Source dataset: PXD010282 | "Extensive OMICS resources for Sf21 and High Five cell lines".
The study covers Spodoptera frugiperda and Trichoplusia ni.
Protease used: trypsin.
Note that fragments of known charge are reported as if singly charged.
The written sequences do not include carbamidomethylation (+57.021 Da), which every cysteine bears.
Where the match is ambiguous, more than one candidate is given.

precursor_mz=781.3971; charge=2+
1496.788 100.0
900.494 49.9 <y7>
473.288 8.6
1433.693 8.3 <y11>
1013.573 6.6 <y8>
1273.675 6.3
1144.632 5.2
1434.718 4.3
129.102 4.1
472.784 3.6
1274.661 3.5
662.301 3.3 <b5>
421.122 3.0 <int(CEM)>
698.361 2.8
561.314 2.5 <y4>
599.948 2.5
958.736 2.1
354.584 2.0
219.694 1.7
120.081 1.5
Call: KCEMIPIEWVTR
Estimated confidence: near certain
Mods: only the fixed ones; Molecular formula: C69H112N18O19S2; Precursor mass error: +0.3 ppm; Cleavages seen: 4 of 11; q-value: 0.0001; From protein: Multifunctional protein ADE2 (LOC113494584, A0A7E5VKG6); Position in protein: 93-104